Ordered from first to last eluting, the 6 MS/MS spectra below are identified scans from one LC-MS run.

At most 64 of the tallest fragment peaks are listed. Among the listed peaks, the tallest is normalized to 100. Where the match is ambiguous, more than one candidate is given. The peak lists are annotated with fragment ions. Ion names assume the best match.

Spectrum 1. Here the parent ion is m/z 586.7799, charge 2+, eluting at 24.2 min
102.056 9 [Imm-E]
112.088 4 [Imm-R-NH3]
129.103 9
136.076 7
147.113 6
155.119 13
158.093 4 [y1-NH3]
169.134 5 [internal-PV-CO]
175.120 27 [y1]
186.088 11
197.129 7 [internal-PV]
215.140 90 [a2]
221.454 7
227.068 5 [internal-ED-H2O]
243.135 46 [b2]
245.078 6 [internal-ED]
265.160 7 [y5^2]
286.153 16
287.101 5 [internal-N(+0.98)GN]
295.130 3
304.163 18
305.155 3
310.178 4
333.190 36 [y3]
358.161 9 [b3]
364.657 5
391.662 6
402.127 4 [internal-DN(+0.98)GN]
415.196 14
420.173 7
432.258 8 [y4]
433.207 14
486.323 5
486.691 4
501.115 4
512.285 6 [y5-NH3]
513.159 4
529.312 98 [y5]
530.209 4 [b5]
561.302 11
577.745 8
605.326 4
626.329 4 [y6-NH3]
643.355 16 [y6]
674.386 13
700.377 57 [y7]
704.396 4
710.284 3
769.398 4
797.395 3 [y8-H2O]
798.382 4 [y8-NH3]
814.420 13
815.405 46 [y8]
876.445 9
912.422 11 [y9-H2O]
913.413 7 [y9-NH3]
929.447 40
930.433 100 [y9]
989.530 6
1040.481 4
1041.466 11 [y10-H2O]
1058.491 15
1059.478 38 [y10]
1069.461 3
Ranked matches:
1. IEDN(+0.98)GNPVGTR, 0.99
From protein: Large ribosomal subunit protein uL14m (MRPL14, Q6P1L8); Observed mass: 1171.545 Da; Order not shown by the fragments: G9-T10

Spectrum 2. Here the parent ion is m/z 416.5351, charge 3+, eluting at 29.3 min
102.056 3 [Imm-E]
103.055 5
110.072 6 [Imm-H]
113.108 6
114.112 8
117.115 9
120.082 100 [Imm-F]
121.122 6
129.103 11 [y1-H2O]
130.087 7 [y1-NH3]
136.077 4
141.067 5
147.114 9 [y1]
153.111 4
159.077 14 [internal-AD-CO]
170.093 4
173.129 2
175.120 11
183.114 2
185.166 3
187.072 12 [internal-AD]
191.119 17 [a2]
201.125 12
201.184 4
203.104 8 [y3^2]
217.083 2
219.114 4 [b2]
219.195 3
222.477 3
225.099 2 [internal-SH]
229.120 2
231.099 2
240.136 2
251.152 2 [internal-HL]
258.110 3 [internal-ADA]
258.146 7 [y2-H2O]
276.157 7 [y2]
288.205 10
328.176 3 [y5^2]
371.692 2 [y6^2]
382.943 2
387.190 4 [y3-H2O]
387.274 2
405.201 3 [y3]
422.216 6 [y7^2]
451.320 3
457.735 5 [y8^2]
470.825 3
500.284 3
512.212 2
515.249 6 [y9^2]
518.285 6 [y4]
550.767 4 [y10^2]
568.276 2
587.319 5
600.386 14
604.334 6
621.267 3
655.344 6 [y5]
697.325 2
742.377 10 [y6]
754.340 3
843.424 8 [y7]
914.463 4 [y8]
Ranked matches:
1. FADATSHLEEK, 0.99
From protein: WD repeat-containing protein 3 (WDR3, Q9UNX4); Observed mass: 1246.583 Da; Order not shown by the fragments: none

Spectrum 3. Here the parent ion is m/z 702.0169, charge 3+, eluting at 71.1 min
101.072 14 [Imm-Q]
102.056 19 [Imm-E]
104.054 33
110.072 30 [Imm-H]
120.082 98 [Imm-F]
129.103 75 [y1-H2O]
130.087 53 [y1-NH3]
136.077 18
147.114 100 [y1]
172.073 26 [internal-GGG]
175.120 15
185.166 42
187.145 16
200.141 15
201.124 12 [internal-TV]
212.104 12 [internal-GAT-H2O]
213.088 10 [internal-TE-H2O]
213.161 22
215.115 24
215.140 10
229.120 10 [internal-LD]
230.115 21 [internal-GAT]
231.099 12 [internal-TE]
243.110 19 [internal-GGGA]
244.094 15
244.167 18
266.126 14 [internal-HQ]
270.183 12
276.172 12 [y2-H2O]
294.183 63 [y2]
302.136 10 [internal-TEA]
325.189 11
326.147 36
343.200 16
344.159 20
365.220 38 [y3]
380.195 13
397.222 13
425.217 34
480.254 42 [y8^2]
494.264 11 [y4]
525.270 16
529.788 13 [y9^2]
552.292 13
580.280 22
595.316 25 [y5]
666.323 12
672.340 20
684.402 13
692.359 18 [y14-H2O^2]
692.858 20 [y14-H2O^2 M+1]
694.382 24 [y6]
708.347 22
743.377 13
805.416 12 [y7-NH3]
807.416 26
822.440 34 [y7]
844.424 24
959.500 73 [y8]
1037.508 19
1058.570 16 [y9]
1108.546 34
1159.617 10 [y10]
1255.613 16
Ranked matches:
1. (+43.01)-ANFLDVGGGATVHQVTEAFK, 0.90
From protein: Succinate--CoA ligase [ADP-forming] subunit beta, mitochondrial (SUCLA2, Q9P2R7); Observed mass: 2103.029 Da; Order not shown by the fragments: A1-A10

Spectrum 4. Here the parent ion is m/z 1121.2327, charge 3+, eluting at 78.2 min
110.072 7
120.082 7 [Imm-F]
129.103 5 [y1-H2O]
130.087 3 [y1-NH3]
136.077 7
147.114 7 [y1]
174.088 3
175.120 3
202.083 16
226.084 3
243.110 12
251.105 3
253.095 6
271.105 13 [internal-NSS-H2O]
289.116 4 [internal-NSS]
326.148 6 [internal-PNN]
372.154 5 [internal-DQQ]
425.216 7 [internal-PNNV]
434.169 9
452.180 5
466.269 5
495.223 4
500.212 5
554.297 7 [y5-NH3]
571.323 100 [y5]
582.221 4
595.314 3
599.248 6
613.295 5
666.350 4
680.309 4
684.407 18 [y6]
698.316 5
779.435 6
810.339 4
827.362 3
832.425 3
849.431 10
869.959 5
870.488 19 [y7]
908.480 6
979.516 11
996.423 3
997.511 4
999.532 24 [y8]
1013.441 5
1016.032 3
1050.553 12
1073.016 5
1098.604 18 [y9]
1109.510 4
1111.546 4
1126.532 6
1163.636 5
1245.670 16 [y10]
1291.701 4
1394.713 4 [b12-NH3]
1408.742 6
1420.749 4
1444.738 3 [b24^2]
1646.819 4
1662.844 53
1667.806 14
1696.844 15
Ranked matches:
1. (+42.01)-TKEVDQQLLSVQTRNSSC(+57.02)FVEWIPNNVK, 0.90
From protein: Tubulin beta-1 chain (TUBB1, Q9H4B7); Observed mass: 3360.676 Da; Order not shown by the fragments: T1-C18, N25-V27

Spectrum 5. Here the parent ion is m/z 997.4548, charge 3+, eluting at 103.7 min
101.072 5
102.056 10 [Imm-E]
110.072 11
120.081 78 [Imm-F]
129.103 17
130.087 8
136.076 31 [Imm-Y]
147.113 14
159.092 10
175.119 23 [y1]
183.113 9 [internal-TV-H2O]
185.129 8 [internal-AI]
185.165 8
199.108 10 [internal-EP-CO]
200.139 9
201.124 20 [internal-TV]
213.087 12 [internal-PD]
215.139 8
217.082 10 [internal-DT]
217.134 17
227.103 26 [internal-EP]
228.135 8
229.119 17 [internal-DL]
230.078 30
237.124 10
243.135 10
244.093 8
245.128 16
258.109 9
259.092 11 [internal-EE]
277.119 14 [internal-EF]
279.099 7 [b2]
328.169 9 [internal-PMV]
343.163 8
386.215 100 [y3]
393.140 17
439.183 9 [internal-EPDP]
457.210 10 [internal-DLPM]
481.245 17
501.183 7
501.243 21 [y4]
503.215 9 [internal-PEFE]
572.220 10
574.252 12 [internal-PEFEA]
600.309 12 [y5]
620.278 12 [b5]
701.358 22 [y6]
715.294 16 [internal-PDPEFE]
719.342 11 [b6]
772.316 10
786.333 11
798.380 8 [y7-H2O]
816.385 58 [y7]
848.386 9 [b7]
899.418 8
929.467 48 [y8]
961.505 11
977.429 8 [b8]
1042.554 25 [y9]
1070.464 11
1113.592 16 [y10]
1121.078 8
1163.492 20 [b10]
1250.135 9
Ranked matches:
1. YDLPMVEEGEPDPEFEAILDTVDPNR, 0.99
From protein: Spectrin alpha chain, non-erythrocytic 1 (SPTAN1, Q13813); Observed mass: 2989.343 Da; Order not shown by the fragments: Y1-D2, L3-M5, G9-E10, P11-E16, P24-N25

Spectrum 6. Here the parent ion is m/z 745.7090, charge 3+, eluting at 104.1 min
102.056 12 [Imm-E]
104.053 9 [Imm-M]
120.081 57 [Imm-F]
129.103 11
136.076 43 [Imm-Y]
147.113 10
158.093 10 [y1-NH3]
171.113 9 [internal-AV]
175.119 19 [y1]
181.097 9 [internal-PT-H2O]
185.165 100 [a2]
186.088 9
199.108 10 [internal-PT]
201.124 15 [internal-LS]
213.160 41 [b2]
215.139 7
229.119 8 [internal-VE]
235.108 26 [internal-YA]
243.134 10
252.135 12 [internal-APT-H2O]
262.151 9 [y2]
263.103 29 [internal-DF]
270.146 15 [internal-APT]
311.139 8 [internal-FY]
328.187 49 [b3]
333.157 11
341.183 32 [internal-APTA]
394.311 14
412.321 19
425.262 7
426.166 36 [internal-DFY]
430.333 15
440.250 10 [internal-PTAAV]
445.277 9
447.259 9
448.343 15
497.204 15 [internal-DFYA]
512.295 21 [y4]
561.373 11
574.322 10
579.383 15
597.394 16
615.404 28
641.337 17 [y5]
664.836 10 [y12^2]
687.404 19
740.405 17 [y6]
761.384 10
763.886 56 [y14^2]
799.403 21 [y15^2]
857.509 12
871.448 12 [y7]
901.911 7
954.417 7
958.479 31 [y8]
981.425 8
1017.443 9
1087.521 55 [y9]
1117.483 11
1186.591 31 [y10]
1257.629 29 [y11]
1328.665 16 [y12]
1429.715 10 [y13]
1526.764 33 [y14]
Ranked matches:
1. LVDFYAPTAAVESMVEHLSR, 0.99
From protein: Small ribosomal subunit protein bS6m (MRPS6, P82932); Observed mass: 2234.105 Da; Order not shown by the fragments: L1-V2, F4-Y5, H17-L18

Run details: This one is from Homo sapiens. The sample: material: kidney tissue; method: LC-MS/MS, Q Exactive HF. Method used for fragmentation: HCD.